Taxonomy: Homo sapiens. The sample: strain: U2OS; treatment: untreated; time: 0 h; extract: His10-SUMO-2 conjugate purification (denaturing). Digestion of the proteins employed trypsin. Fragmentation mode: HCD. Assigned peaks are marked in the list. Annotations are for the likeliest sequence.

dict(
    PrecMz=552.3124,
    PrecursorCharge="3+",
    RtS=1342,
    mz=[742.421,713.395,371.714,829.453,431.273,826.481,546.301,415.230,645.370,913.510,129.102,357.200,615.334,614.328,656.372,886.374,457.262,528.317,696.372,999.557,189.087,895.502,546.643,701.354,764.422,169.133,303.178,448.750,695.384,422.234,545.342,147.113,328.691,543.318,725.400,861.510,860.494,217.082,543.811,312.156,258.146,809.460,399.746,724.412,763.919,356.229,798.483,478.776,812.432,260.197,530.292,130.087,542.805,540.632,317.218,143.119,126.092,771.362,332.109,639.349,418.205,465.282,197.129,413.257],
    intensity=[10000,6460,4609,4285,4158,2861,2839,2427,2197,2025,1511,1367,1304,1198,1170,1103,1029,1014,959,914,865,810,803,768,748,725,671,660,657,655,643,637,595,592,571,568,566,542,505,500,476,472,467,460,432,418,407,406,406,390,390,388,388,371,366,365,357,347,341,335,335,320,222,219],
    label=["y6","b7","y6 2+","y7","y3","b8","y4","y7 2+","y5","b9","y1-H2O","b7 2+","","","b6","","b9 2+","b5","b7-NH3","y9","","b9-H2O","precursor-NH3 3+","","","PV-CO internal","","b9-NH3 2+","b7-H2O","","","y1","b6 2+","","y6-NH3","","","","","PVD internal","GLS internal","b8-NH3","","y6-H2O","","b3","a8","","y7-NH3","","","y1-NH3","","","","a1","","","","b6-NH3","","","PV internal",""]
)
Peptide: [Acetyl]-KGKTAQGLSPVDQRK, almost certain, 99%
Monoisotopic mass: 1653.9162 Da | Intensity explained: 79% | Observed mass: 1653.915 Da | Order taken from the database: K1-K3, T4-A5, Q13-R14